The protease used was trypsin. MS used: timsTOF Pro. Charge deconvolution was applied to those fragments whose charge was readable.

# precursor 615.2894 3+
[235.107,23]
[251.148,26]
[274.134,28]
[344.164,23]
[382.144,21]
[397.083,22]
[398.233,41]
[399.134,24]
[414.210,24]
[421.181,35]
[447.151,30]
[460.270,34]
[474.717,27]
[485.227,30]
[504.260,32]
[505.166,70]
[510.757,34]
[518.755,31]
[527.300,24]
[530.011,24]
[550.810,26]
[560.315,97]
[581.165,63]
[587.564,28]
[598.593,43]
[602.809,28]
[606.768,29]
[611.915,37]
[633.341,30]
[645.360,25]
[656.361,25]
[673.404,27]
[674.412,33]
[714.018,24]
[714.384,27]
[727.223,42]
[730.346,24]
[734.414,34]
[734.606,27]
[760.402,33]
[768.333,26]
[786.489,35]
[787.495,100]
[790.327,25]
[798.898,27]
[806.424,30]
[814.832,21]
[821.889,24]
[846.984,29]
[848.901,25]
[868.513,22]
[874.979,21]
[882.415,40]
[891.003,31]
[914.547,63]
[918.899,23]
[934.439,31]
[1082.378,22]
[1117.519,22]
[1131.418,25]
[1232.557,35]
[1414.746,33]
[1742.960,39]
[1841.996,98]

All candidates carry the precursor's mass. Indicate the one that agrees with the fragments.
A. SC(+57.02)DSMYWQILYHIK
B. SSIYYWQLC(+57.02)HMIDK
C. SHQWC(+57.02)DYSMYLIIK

A, peptide SC(+57.02)DSMYWQILYHIK. The counts of b and y ions that match are 6 for A, 0 for B and 0 for C.

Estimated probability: 99%
Assignments:
m/z 560.32: y4+
m/z 581.17: b5+
m/z 673.40: y5+
m/z 786.49: y6+
m/z 798.90: y12++
m/z 914.55: y7+